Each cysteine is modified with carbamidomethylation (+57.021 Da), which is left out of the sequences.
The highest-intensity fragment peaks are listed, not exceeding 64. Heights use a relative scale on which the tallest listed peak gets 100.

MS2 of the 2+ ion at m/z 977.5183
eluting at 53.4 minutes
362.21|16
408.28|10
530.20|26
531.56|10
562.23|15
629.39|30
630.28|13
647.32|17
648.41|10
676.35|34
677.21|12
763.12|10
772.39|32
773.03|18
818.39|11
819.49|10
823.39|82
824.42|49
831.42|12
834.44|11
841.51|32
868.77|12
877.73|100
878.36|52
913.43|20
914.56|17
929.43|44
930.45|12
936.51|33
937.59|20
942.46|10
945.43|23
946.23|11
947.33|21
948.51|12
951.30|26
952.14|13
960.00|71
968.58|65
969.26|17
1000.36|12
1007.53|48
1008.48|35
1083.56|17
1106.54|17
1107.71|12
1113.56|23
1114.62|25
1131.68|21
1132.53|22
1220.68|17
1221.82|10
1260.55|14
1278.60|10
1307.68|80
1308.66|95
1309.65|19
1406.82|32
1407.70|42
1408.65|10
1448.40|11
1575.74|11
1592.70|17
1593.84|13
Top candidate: EAPLHVSNVAIFNAETNK
Assignment confidence: firm, 99%
Close rivals: none
Chemical formula: C86H136N24O28
Error: +13.5 ppm
Intensity explained: 59%
Bonds covered: 12 of 17
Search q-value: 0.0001
Order taken from the database: E1-A2, P3-L4, A14-E15, T16-K18
Fragment matches:
362.21 y3+
562.23 y5+
676.35 y6+
823.39 y7+
936.51 y8+
1007.53 y9+
1106.54 y10+
1220.68 y11+
1307.68 y12+
1406.82 y13+
772.39 y14++
877.73 y16++
647.32 b6+
1131.68 b11+
1278.60 b12+
1592.70 b15+
530.20 b5-H2O+
629.39 b6-H2O+
831.42 b8-NH3+
929.43 b9-H2O+
1113.56 b11-H2O+
1114.62 b11-NH3+
1575.74 b15-NH3+
968.58 p-H2O++
630.28 b6-H2O+ M+1
677.21 y6+ M+1
824.42 y7+ M+1
937.59 y8+ M+1
1008.48 y9+ M+1
1107.71 y10+ M+1
1221.82 y11+ M+1
1593.84 b15+ M+1

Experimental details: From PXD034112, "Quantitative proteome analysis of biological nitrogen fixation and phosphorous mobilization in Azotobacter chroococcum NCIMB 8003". The sample: organism: Azotobacter chroococcum; strain: NCIMB 8003; material: cells. Enzyme: trypsin. The mass spectrometer used was Orbitrap Fusion, with CID as the fragmentation method. Fragment masses are of low resolution, good to about 0.5 m/z.